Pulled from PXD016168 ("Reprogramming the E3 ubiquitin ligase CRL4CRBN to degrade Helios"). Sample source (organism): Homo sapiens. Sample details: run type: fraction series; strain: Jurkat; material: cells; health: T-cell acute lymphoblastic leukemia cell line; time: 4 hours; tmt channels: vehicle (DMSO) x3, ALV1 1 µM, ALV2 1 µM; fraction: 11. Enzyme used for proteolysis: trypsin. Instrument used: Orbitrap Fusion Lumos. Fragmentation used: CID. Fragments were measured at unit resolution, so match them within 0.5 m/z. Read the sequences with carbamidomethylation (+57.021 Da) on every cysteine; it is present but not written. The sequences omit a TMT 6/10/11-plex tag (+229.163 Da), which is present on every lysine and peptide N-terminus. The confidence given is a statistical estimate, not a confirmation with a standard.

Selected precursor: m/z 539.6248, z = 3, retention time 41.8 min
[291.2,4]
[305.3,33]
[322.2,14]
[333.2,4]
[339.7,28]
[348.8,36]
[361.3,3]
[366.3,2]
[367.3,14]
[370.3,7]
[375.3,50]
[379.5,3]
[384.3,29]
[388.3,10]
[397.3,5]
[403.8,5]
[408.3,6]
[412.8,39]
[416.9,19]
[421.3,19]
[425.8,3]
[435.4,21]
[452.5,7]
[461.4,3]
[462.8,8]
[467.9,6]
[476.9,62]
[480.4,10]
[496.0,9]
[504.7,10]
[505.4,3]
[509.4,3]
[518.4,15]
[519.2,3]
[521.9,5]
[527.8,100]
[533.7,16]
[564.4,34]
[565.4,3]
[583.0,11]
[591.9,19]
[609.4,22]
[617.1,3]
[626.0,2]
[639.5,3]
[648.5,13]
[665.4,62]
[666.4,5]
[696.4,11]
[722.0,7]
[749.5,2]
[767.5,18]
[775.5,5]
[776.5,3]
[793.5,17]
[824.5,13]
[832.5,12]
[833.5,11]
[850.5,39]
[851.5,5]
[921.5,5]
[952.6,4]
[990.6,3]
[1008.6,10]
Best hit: HLESAGQTEIFR, 99%
Mods: only the fixed ones | Mass error: +0.3 ppm | Explained intensity: 82% | Bond coverage: 11 of 11 | Protein match: Spermatogenesis-defective protein 39 homolog (VIPAS39, Q9H9C1) | Residues: 309-320 | Taxon: Homo sapiens | Precursor neutral mass: 1615.853 Da | Residues the ladder does not order: none
Peaks accounted for:
- y2, 322.2
- y3, 435.4
- y4, 564.4
- y5, 665.4
- y5^2+, 333.2
- y6, 793.5
- y6^2+, 397.3
- y7, 850.5
- y7^2+, 425.8
- y8, 921.5
- y8^2+, 461.4
- y9, 1008.6
- y9^2+, 504.7
- y11^2+, 626.0
- b1, 367.3
- b2, 480.4
- b3, 609.4
- b3^2+, 305.3
- b4, 696.4
- b4^2+, 348.8
- b5, 767.5
- b5^2+, 384.3
- b6, 824.5
- b6^2+, 412.8
- b7, 952.6
- b7^2+, 476.9
- b8^2+, 527.8
- b9^2+, 591.9
- b11^2+, 722.0
- y6-H2O, 775.5
- y6-H2O^2+, 388.3
- y7-H2O, 832.5
- y7-H2O^2+, 416.9
- y9-H2O, 990.6
- y9-H2O^2+, 496.0
- b5-H2O, 749.5
- b6-H2O^2+, 403.8
- b8-H2O^2+, 518.4
- b9-H2O^2+, 583.0
- b10^2+ or y5-NH3, 648.5
- parent-H2O^3+, 533.7
- y4 M+1, 565.4
- y5 M+1, 666.4
- y7 M+1, 851.5